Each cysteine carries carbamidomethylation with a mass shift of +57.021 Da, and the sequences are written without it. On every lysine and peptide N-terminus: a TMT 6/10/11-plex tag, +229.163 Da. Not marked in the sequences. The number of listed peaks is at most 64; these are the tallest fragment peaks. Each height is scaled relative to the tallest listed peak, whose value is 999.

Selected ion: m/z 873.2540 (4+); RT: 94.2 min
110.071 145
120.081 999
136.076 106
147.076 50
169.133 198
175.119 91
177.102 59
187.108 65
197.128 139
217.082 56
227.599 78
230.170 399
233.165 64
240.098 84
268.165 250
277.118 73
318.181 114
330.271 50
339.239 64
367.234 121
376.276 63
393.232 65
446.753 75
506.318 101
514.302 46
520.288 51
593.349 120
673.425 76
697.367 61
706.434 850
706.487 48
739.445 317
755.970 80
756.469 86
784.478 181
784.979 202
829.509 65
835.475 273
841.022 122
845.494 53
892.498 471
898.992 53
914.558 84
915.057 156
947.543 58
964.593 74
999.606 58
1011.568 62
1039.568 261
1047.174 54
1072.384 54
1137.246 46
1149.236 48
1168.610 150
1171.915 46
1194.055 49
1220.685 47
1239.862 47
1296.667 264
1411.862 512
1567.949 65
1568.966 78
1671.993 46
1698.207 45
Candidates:
- YISLEGFEQPVAVFLGVPFAKPPLGSLR	confident, 99%
Molecular formula: C162[13C]8H263N35[15N]2O41; Monoisotopic mass: 3488.9841 Da; Precursor error: +0.8 ppm; Intensity explained: 80%; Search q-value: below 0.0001; Protein match: Carboxylesterase 1C (Ces1c, P23953); Location: 37-64; Species: Mus musculus; Order not shown by the fragments: P10-V11, A12-V13, P18-K21, P22-L27
Peak annotations:
- 120.08: immonium F
- 706.43: b4+
- 1411.86: y11+
- 892.50: b6+
- 230.17: intact tag
- 739.45: y7+
- 835.48: b5+
- 1296.67: b9+
- 1039.57: b7+
- 268.17: int. PVA
- 784.98: y13++ isotope
- 169.13: int. PV-CO
- 784.48: y13++
- 915.06: y15++ isotope
- 1168.61: b8+
- 197.13: int. PV
- 841.02: y14++
- 367.23: int. PVAV
- 593.35: b3+
- 318.18: int. AVF
- 136.08: immonium Y
- 506.32: b2+
- 175.12: y1+
- 756.47: y12++ isotope
- 914.56: y15++
- 755.97: y12++
- 1568.97: y13+ isotope
- 673.43: int. PFAK
- 277.12: int. FE
- 1567.95: y13+
- 393.23: b1+
- 1011.57: a7+
- 999.61: y17++
- 514.30: int. PVAVF

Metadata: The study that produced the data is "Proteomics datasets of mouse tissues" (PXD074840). Source species: Mus musculus. Experimental condition: strain: C57BL/6N; sex: male and female mixed in TMT set. Protease used: trypsin. The fragmentation method was HCD, and the measurements were made on Orbitrap Exploris 240.